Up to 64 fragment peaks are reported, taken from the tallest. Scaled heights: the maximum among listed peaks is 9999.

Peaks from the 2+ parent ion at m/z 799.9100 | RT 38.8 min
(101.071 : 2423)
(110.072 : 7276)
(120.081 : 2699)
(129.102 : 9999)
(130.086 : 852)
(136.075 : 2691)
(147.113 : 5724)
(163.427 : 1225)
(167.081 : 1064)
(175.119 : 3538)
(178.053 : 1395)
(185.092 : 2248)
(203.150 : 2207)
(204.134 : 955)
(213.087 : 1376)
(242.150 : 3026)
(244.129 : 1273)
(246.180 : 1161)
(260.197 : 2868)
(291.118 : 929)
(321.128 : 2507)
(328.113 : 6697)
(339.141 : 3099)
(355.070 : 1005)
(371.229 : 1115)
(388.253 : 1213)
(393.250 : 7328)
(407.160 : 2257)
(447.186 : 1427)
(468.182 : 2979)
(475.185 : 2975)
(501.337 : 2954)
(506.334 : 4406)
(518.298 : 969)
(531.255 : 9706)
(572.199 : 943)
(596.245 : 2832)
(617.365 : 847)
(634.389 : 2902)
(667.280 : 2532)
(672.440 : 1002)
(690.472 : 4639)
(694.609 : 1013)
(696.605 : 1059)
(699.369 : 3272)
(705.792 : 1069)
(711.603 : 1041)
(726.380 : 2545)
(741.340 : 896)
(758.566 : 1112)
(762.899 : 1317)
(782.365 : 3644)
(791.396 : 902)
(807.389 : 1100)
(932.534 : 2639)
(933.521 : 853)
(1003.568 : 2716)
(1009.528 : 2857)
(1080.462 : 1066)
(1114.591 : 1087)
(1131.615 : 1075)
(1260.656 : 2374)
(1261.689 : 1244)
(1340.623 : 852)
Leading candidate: NSHEQASGSSILQLK
Chance of being right: 0.99
PTMs: none
Chemical formula: C66H111N21O25
Calculated monoisotopic mass: 1597.8060 Da
Precursor mass error: -0.3 ppm
Matched intensity: 40%
Cleavages seen: 9 of 14
Marked peaks: 101.071 = Q immonium | 110.072 = H immonium | 129.102 = y1-H2O | 130.086 = y1-NH3 | 147.113 = y1 | 260.197 = y2 | 321.128 = b3-H2O | 339.141 = b3 | 371.229 = y3-NH3 | 388.253 = y3 | 468.182 = b4 | 501.337 = y4 | 596.245 = b5 | 667.280 = b6 | 699.369 = y13 2+ | 791.396 = prec-NH3 2+ | 932.534 = y9 | 1003.568 = y10 | 1080.462 = b11-H2O | 1114.591 = y11-NH3 | 1131.615 = y11 | 1260.656 = y12

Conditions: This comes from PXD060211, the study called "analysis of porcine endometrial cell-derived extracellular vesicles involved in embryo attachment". The sample was sourced from Sus scrofa domesticus. Experimental condition: strain: primary endometrial cells; material: extracellular vesicles from cell culture medium; medium: DMEM without fetal bovine serum. The peptides come from proteins digested with trypsin. Acquisition was done on Q Exactive.